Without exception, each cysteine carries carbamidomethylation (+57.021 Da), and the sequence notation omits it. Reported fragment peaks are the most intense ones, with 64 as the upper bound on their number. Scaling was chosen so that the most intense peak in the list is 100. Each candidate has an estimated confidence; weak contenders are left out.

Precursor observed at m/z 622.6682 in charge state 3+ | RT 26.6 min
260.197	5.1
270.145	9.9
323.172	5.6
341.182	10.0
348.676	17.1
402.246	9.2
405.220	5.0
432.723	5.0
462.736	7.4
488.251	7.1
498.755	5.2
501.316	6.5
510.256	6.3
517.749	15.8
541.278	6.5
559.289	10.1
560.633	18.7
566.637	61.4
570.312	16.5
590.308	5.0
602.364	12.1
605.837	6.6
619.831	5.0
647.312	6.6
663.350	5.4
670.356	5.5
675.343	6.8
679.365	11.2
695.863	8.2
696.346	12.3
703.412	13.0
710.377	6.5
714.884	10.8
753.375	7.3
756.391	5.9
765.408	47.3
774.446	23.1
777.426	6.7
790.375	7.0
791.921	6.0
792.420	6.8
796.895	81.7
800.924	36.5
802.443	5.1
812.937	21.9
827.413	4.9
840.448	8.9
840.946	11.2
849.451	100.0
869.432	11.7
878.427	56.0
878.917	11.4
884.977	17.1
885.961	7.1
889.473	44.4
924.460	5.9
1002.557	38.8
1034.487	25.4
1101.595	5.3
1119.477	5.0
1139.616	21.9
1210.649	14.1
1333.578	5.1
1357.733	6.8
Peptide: PAPATAFAHLDATTVLNR [99%]
Molecular formula: C83H132N24O25; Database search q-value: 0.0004; Source protein: ATP synthase subunit beta (atpD, Q1CX36); Residues: 325-342; Specificity: one end was not made by the enzyme; Order taken from the database: L16-R18
Fragment annotation: [(849.451, "y16²⁺"), (566.637, "y16³⁺"), (765.408, "y14²⁺"), (889.473, "y8"), (1002.557, "y9"), (800.924, "y15²⁺"), (774.446, "y7"), (1139.616, "y10"), (884.977, "y17²⁺"), (570.312, "y10²⁺"), (1210.649, "y11"), (703.412, "y6"), (602.364, "y5"), (840.946, "y16-NH3²⁺"), (679.365, "y12²⁺"), (714.884, "y13²⁺"), (559.289, "PATAFA internal"), (341.182, "APAT internal"), (270.145, "PAT internal"), (402.246, "y3"), (840.448, "y16-H2O²⁺"), (488.251, "PATAF internal"), (1357.733, "y12"), (792.420, "y15-NH3²⁺"), (605.837, "y11²⁺"), (501.316, "y4"), (791.921, "y15-H2O²⁺"), (670.356, "y12-H2O²⁺"), (432.723, "b9²⁺")]

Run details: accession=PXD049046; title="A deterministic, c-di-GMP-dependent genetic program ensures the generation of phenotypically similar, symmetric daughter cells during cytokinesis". The sample analysed here came from Myxococcus xanthus. Sample conditions: material: cells; treatment: biotin 100 µM and cephalexin 35 µg/ml; time: 4 h; medium: 1% CTT liquid medium; extract: streptavidin enrichment of biotinylated proteins, on-bead tryptic digest. Protease: trypsin. The instrument was Orbitrap Exploris 480, and the fragmentation method was HCD.